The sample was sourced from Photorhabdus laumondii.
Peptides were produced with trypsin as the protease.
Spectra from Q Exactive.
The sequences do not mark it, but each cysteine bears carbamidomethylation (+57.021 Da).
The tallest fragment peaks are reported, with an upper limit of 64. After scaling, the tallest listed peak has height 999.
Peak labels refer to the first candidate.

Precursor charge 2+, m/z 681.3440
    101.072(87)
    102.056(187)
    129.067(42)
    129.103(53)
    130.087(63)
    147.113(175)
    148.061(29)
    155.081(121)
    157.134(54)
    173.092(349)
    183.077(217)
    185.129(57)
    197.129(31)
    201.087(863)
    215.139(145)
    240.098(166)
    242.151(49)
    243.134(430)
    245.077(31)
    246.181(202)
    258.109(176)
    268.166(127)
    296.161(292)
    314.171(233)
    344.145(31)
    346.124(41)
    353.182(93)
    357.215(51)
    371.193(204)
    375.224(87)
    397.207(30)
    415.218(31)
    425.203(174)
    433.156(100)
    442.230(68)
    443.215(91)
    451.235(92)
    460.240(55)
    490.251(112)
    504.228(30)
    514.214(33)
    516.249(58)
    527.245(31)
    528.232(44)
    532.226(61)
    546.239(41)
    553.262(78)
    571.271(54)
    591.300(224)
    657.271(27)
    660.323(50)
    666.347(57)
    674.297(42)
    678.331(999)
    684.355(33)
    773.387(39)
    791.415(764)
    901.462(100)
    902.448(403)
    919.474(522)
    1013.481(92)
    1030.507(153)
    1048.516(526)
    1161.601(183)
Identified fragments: 101.072: Imm-Q, 102.056: a1, 129.103: y1-H2O, 130.087: y1-NH3, 147.113: y1, 157.134: int AL-CO, 173.092: a2, 183.077: b2-H2O, 185.129: int AL, 201.087: b2, 215.139: int LE-CO, 240.098: int EQ-H2O, 242.151: int QL, 243.134: int LE, 245.077: int DE, 246.181: y2, 258.109: int EQ, 296.161: b3-H2O, 314.171: b3, 344.145: int DEV, 346.124: int TDE, 353.182: int LEQ-H2O, 357.215: y3-H2O, 371.193: int LEQ, 375.224: y3, 415.218: a4, 425.203: b4-H2O, 433.156: int STDE, 442.230: int ALEQ, 443.215: b4, 451.235: y8-H2O²⁺, 460.240: y8²⁺, 490.251: y4, 516.249: y9-NH3²⁺, 553.262: b5-H2O, 571.271: b5, 591.300: y5, 660.323: y6-H2O, 666.347: b6-H2O, 678.331: y6, 684.355: b6, 791.415: y7, 901.462: y8-H2O, 902.448: y8-NH3, 919.474: y8, 1030.507: y9-H2O, 1048.516: y9, 1161.601: y10
First choice: EALEQLSTDEVK
Match confidence: near certain
Modifications: none
Formula: C57H96N14O24
Monoisotopic mass: 1360.6722 Da
Share of listed intensity explained: 92%
Bonds covered: 10 of 11
Measured neutral mass: 1360.673 Da
Residues the ladder does not order: E1-A2